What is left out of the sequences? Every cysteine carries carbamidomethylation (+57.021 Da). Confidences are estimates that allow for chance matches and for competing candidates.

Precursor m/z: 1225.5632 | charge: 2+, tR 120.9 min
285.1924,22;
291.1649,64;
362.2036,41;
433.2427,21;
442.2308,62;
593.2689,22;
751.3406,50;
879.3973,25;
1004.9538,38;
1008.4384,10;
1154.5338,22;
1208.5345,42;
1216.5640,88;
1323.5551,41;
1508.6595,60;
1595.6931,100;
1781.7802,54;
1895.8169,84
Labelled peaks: y3 +SGK 291.16 | y4 +A 362.20 | y5 +A 433.24 | y6 +C 593.27 | y8 +GT 751.34 | y9 +Q 879.40 | y10 +E 1008.44 | y12 +EA 1208.53 | y13 +D 1323.56 | y15 +GK 1508.66 | y16 +S 1595.69 | y17 +W 1781.78 | y18 +N 1895.82 | y19^2+ +I 1004.95 | y22^2+ +GIE 1154.53 | b5 442.23 | p-H2O^2+ 1216.56
Proposed peptide: AAGIEINWSGKDEAEQGTCAASGK
Confidence: firm
Modifications: only the fixed ones | Molecular formula: C101H160N30O39S | Calculated mass: 2449.1180 Da | Precursor error: -2.5 ppm | Bond coverage: 15 of 23 | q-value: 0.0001 | From protein: GDP-mannose 4,6-dehydratase (gmd, Q88LX8) | Location: 274-297 | Taxon: Pseudomonas putida

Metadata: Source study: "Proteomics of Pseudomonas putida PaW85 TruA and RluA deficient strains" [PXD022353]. Biological source: Pseudomonas putida KT2440. Sample details: strain: PaW85 (KT2440 isogenic); material: whole cells; genotype: truA deletion; medium: M9 glucose + casamino acids; time: mid-log phase. Digested with trypsin. Instrument | LTQ Orbitrap XL.